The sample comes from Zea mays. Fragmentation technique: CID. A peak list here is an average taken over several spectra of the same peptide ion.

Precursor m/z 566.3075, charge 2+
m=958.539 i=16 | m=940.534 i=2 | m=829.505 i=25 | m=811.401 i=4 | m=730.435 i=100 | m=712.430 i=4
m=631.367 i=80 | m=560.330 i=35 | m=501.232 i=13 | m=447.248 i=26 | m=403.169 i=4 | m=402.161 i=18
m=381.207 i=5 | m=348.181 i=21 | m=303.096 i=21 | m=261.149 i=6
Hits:
#1 [+42.0106]-MEVVALVSGGK: 99%
Modified residues: acetylation on the N-terminus
Molecular formula: C49H86N12O16S
Calculated mass: 1130.6005 Da
Backbone bonds with an ion: 8 of 10
Stretches of unproven order: G9-K11
Peak labels: 261.149 -> y_3; 348.181 -> y_4; 447.248 -> y_5; 560.330 -> y_6; 631.367 -> y_7; 730.435 -> y_8; 829.505 -> y_9; 958.539 -> y_10; 303.096 -> b_2; 402.161 -> b_3; 501.232 -> b_4; 712.430 -> y_8-H2O; 940.534 -> y_10-H2O; 403.169 -> b_3 iso1